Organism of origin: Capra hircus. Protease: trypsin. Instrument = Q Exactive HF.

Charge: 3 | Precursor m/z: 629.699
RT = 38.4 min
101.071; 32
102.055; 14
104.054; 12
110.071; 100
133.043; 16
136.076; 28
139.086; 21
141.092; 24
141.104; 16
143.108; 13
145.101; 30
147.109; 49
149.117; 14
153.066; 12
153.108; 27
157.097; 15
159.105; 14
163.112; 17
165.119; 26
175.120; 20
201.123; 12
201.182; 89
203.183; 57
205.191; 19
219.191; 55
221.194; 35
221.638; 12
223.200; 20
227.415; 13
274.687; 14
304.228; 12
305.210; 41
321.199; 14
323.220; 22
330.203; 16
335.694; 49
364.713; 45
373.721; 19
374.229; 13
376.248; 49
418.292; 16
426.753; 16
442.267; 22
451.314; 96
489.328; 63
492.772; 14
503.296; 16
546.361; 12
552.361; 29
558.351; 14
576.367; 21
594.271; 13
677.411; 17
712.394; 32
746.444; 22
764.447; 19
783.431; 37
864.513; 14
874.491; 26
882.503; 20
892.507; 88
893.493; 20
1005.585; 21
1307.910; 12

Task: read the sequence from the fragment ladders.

For precursor m/z 629.699 and charge 3+: neutral mass 1886.075 Da.

y fragments, read from the C-terminus, starting with one water and one proton (19.018):
y1 451.314: +432.296 = K(+304.21)
y2 552.361: +101.047 = T
y3 712.394: +160.033 = C(+57.02)
y4 783.431: +71.037 = A
y5 882.503: +99.072 = V
Intact peptide (MH+) less the final y ion: 1004.58 = a gap that this step does not resolve

Reading the b ions from the N-terminus, with a proton (1.007) as the start:
b1 376.248: +375.241 = A with the terminal +304.21
b2 489.328: +113.080 = L/I
b3 576.367: +87.039 = S
b4 677.411: +101.044 = T
b5 764.447: +87.036 = S
b6 892.507: +128.060 = Q
b7 1005.585: +113.078 = L/I

The peptide that matches is [iTRAQ8plex]-ALSTSQLVAC[Carbamidomethyl]TK[iTRAQ8plex], with a calculated mass of 1886.076 Da. The masses do not tell L from I, so that choice is not read from the ladders.

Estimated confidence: 99%
Annotation: {"451.31": "y1+", "892.51": "b6+", "489.33": "b2+", "376.25": "b1+", "305.21": "whole tag", "783.43": "y4+", "101.07": "imm. Q", "712.39": "y3+", "552.36": "y2+", "874.49": "b6-H2O+", "746.44": "b5-H2O+", "1005.59": "b7+", "576.37": "b3+", "882.50": "y5+", "764.45": "b5+", "677.41": "b4+", "133.04": "imm. C(cam)", "558.35": "b3-H2O+"}